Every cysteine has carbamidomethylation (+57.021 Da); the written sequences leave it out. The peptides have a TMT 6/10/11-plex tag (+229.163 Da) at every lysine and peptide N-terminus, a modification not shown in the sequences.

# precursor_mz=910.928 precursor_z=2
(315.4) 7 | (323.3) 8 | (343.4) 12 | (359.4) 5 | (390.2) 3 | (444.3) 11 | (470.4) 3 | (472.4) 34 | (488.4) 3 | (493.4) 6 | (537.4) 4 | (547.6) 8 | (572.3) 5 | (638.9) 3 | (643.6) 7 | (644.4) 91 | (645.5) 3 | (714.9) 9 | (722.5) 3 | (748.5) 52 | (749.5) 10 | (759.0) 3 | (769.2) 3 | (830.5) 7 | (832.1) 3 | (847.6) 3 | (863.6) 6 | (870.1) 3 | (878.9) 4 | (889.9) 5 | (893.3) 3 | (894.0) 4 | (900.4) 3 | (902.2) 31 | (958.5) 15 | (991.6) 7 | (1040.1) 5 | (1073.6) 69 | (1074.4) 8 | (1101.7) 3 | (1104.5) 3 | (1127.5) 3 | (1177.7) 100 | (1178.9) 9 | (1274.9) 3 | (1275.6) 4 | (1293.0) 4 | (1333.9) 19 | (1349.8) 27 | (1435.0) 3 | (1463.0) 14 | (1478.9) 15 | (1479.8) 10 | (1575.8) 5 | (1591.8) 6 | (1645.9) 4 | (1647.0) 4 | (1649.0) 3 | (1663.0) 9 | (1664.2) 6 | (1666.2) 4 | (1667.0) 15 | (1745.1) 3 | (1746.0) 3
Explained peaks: y3 359.4, y4 488.4, y6 748.5, y7 863.6, y8 991.6, y10 1177.7, y12 1349.8, y13 1478.9, b1 343.4, b2 472.4, b4 644.4, b6 830.5, b7 958.5, b8 1073.6, b10 1333.9, b11 1463.0, b12 1575.8, b13 1647.0, y4-H2O 470.4, y11-NH3 1275.6, a1 315.4, a2 444.3, precursor-H2O^2 902.2, b4 isotope 645.5, y6 isotope 749.5, b8 isotope 1074.4, y10 isotope 1178.9, y13 isotope 1479.8
Candidate: IEGDGEQDMEEIAR [very high, 99%]
Modifications: only the fixed ones
Monoisotopic mass: 1819.8461 Da
Matched intensity: 78%
Bond coverage: 10 of 13
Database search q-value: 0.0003
Taxon: Mus musculus
Measured neutral mass: 1819.841 Da
Stretches of unproven order: G3-D4, G5-E6, M9-E10

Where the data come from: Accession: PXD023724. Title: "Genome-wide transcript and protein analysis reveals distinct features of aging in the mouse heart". The analysed material came from Mus musculus. Sample details: strain: Diversity Outbred; material: heart; mixed in run: 10 mice of ages 6, 12 and 18 months, both sexes. Proteolytic enzyme: trypsin. Setup: Orbitrap Fusion, CID. Fragments were measured at unit resolution, so match them within 0.5 m/z.